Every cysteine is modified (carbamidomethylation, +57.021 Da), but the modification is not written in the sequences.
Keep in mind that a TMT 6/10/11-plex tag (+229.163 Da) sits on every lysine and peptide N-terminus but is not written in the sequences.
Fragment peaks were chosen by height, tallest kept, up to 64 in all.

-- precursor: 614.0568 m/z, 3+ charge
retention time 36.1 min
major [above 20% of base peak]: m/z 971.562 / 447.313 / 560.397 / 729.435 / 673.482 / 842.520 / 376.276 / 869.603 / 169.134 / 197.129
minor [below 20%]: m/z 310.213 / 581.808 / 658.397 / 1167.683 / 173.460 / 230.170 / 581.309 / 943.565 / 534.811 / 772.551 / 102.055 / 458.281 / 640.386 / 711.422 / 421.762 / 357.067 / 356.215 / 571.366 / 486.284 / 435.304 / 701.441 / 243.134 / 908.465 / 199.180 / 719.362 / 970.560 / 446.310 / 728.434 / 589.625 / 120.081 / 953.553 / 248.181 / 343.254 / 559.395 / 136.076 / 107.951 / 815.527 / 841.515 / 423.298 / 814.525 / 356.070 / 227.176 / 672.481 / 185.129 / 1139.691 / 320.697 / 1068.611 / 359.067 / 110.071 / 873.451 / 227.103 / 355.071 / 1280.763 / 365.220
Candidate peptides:
1. LDLSALEPVLLAK (high)
Mods: only the fixed ones; Calculated mass: 1839.1487 Da; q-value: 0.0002; Protein: Dynein axonemal heavy chain 6 (DNAH6, Q9C0G6); Order not fixed by the main ion series: none
Peak annotations: 102.06 [E immonium]; 169.13 [int PV-CO]; 185.13 [int AL]; 197.13 [int PV]; 199.18 [int LL-CO]; 227.10 [int EP]; 227.18 [int LL]; 230.17 [cleaved tag]; 243.13 [int LE]; 310.21 [int PVL]; 343.25 [b1]; 376.28 [y1]; 423.30 [int PVLL]; 435.30 [y6++]; 447.31 [y2]; 458.28 [b2]; 560.40 [y3]; 571.37 [b3]; 640.39 [b4-H2O]; 658.40 [b4]; 673.48 [y4]; 701.44 [a5]; 711.42 [b5-H2O]; 729.44 [b5]; 772.55 [y5]; 814.53 [a6]; 815.53 [a6 isotope]; 842.52 [b6]; 869.60 [y6]; 943.57 [a7]; 953.55 [b7-H2O]; 971.56 [b7]; 1068.61 [b8]; 1139.69 [a9]; 1167.68 [b9]; 1280.76 [b10]

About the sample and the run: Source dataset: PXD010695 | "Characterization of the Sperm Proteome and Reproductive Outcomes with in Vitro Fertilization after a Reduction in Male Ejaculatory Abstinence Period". Sample source (organism): Homo sapiens. Conditions of this sample: material: sperm from semen; clinical group: normal. Digested with trypsin. Spectra from Orbitrap Fusion, fragmentation method HCD.